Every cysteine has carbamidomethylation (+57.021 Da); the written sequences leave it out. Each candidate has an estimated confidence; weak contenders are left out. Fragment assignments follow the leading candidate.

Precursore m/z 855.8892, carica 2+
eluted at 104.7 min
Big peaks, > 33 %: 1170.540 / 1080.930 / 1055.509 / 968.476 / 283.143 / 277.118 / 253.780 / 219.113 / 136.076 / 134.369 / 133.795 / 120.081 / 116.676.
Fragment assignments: y(9) at 968.476 | y(10) +S at 1055.509 | y(11) +D at 1170.540 | a(2) at 283.143 | internal FE at 277.118 | imm(F) at 120.081 | imm(Y) at 136.076
Proposed sequence: YFETDSPQDVEGAPR (low, 60%)
Precursor neutral mass: 1709.764 Da

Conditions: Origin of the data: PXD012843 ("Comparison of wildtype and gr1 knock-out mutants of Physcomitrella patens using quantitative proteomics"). The biological material was derived from Physcomitrium patens. Sample conditions: material: protonema; treatment: high light; time: 1 h; mixed genotypes: wild type background (plastid roGFP2 sensor line) and gr1 knockout. The enzyme used for digestion was trypsin. Instrument: Q Exactive; fragmentation: HCD.